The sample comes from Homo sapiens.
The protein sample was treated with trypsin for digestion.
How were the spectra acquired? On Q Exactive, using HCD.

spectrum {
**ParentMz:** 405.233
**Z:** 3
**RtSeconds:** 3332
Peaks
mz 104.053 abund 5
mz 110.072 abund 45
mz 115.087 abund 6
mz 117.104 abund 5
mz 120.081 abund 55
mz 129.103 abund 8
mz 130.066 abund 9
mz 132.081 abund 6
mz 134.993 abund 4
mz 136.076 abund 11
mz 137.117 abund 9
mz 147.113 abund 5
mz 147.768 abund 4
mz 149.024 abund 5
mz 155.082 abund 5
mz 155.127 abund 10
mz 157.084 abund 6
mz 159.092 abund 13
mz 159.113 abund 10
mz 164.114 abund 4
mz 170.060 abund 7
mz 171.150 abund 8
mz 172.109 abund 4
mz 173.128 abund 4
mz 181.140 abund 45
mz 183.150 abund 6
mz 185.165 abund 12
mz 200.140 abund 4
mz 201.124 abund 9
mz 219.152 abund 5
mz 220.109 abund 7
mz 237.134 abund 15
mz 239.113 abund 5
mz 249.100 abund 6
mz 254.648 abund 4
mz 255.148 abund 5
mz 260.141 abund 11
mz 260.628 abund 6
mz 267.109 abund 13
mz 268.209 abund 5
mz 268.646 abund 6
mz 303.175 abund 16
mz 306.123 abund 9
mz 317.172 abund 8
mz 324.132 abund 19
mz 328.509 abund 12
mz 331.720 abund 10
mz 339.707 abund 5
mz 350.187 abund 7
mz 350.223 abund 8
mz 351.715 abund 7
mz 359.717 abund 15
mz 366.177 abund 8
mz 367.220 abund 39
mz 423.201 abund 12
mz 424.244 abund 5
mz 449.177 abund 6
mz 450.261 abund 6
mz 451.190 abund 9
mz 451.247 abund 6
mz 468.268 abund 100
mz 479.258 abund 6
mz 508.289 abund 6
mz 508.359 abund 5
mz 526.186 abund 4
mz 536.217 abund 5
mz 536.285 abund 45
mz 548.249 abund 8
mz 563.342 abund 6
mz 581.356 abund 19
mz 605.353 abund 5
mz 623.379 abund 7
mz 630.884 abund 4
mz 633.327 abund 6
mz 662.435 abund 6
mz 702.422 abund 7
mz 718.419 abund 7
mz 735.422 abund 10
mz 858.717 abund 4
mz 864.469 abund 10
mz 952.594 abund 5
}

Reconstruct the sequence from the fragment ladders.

Given a precursor m/z of 405.233 and a charge of 3+, the neutral mass equals 1212.677 Da.

The y series goes from the C-terminus, and its starting value is water plus a proton (19.018):
y1 181.140: +162.122 = R(+6.02)
y2 367.220: +186.080 = W
y3 468.268: +101.048 = T
y4 581.356: +113.088 = L/I
y6 735.422: +154.066 = perhaps G + P (order unknown)
y7 864.469: +129.047 = E
MH+ minus the last y ion: 349.22 = a gap, not read here

b series (read from the N-terminus; start 1.007, a proton):
b 350.223: +349.216 = a gap, not read here
b 479.258: +129.035 = E
b 536.285: +57.027 = G

The complement of y 581.356 lies 97.05 from b 536.285: P

Sequence with mass gaps: <gap 349.216>EGPLTWR[Label:13C(6)]. Read L as L or I.

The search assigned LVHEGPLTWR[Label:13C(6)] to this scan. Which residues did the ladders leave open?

Gap 349.216 -> LVH (349.211)
Peptide mass: 1212.671 Da (calculated).

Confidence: 99%
Explained peaks: {"y(3)": 468.268, "H immonium": 110.072, "y(1)": 181.140, "b(5)": 536.285, "y(2)": 367.220, "internal HEG": 324.132, "y(4)": 581.356, "internal VH": 237.134, "W immonium": 159.092, "internal HE": 267.109, "internal VHEG": 423.201, "a(2)": 185.165, "y(7)": 864.469, "y(6)": 735.422, "internal HEG-H2O": 306.123, "b(3)": 350.223, "b(6)^2": 317.172, "internal VHE": 366.177, "y(2)-NH3": 350.187, "b(4)": 479.258, "y(3)-NH3": 451.247, "internal HE-H2O": 249.100, "y(4)-H2O": 563.342, "a(5)": 508.289, "b(5)^2": 268.646, "y(3)-H2O": 450.261, "internal HE-CO": 239.113, "internal GP": 155.082, "y(5)^2": 339.707, "b(8)^2": 424.244, "y(1)-NH3": 164.114}